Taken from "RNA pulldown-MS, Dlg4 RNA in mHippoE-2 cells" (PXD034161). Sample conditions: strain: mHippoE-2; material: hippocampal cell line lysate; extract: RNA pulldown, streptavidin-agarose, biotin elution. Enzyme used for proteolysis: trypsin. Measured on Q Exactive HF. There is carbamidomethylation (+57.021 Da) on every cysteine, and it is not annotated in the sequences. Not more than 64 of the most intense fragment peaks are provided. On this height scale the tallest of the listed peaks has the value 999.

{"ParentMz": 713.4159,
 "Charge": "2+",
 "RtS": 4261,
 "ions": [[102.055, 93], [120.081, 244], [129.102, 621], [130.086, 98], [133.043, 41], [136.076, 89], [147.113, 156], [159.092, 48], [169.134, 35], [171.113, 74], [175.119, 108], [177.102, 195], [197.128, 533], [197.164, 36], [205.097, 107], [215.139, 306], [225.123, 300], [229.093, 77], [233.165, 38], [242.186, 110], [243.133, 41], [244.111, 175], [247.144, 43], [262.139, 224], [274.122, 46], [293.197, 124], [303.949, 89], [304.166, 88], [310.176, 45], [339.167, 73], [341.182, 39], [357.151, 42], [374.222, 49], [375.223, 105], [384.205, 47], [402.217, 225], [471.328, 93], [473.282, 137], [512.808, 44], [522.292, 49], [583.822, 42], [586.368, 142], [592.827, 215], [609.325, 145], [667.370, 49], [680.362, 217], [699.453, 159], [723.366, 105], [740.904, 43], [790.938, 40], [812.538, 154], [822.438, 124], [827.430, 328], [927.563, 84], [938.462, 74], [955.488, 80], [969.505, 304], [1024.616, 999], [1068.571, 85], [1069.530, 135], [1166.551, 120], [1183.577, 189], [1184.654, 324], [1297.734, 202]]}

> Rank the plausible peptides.
KLCPDLLLAQVR [almost certain]

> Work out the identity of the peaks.
  175.119 y1 +R
  473.282 y4 +AQV
  586.368 y5 +L
  699.453 y6 +L
  812.538 y7 +L
  927.563 y8 +D
  1024.616 y9 +P
  512.808 y9++
  1184.654 y10 +C
  592.827 y10++
  1297.734 y11 +L
  242.186 b2 +KL
  402.217 b3 +C
  583.822 y10-H2O++
  384.205 b3-H2O
  374.222 a3
  133.043 C(cam) immonium
Probable co-eluting peptide: LGSTVFVANLDYK, 2+, precursor 713.88. Ions: y1 147.113, b2 171.113, y2 310.176, y6 723.366, y7 822.438, y8 969.505, y9 1068.571